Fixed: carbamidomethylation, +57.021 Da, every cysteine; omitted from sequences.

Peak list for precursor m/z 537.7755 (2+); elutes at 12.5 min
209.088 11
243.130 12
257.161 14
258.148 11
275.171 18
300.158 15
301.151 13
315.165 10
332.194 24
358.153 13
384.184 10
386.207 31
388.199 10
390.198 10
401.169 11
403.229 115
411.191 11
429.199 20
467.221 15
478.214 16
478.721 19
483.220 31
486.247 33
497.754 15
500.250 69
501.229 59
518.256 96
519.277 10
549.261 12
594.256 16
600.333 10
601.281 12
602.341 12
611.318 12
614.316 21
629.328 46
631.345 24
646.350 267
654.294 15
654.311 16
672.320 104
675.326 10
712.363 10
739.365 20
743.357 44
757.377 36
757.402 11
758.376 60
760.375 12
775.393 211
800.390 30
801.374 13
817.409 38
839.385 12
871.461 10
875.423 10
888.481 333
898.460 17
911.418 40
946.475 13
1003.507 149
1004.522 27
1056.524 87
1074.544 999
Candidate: ADLEKDAGQK
Probability correct: 0.99
PTMs: none; Calculated mass: 1073.5353 Da; Matched intensity: 81%; Bond coverage: 8 of 9; From protein: PspA/IM30 family regulatory protein (CCNA_02447, A0A0H3CC43); Location: 97-106; Species: Caulobacter vibrioides; Precursor neutral mass: 1073.536 Da; Termini: one end was not made by the enzyme; Residues whose order the peaks leave open: Q9-K10
Identified fragments:
y2-H2O: 257.161
y2-NH3: 258.148
y2: 275.171
b3: 300.158
y3-NH3: 315.165
y3: 332.194
y4-NH3: 386.207
y7++: 388.199
y4: 403.229
b4-H2O: 411.191
b4: 429.199
y5-H2O: 500.250
y5-NH3: 501.229
y5: 518.256
y6-NH3: 629.328
y6: 646.350
b6-H2O: 654.311
b6: 672.320
b7: 743.357
y7-H2O: 757.377
y7-NH3: 758.376
y7: 775.393
y8-NH3: 871.461
y8: 888.481
b9-NH3: 911.418
y9: 1003.507
precursor: 1074.544

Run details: Species: Caulobacter vibrioides NA1000. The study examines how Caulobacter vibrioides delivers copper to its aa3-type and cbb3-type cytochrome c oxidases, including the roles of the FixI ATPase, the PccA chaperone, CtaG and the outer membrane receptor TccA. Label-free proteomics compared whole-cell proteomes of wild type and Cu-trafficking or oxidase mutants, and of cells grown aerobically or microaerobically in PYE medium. The sample: strain: NA1000; material: whole cells. The digest was prepared with trypsin. Acquisition instrument: timsTOF Pro.